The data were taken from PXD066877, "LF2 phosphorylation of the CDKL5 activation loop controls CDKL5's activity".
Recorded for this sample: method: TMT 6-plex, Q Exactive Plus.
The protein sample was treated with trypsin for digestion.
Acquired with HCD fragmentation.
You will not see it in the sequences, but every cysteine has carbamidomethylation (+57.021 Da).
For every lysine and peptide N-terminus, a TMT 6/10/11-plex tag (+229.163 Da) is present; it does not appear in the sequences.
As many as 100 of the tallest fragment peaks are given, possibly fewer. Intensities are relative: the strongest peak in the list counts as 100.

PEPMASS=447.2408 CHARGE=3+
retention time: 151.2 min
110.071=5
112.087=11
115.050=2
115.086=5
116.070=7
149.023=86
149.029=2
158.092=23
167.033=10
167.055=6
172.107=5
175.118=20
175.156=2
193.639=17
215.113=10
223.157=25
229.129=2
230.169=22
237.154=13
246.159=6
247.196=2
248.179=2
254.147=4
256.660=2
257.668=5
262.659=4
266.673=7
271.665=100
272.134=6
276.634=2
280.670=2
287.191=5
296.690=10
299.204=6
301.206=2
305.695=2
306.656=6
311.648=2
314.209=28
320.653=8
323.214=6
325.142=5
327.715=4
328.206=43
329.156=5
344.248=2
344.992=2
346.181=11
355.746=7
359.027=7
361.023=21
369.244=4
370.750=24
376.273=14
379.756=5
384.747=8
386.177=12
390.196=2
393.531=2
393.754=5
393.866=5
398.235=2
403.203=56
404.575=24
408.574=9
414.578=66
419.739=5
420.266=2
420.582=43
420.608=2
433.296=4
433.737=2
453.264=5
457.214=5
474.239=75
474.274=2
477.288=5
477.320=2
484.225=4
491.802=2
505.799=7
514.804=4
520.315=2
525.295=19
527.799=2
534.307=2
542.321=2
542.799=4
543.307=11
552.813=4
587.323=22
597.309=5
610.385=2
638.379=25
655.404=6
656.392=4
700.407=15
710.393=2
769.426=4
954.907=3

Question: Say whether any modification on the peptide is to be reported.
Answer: Yes, it carries phosphorylation on S3.

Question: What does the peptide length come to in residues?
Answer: Its length is 11 residues.

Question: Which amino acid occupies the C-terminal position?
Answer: Arginine, i.e. R.

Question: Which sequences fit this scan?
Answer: RSS[+79.9663]LLAGGGGR (very high)

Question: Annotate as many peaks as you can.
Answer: 112.087 (R-NH3 immonium), 115.050 (internal-GG), 158.092 (y1-NH3), 175.118 (y1), 193.639 (b1 2+), 215.113 (y2-NH3), 230.169 (cleaved tag), 237.154 (b2 2+), 271.665 (b3-H3PO4 2+), 272.134 (y3-NH3), 311.648 (b3-H2O 2+), 320.653 (b3 2+), 328.206 (b4-H3PO4 2+), 329.156 (y4-NH3), 346.181 (y4), 384.747 (b5-H3PO4 2+), 386.177 (y5-NH3), 403.203 (y5), 414.578 (parent-H3PO4 3+), 420.266 (b6-H3PO4 2+), 433.737 (b5 2+), 457.214 (y6-NH3), 474.239 (y6), 477.288 (b8-H3PO4 2+), 505.799 (b9-H3PO4 2+), 534.307 (b10-H3PO4 2+), 542.321 (b3-H3PO4), 587.323 (y7), 655.404 (b4-H3PO4), 700.407 (y8), 769.426 (y9-H3PO4)

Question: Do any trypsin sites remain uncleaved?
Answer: 1 in total, after R1.

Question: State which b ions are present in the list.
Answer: b1, b2, b3 and b5.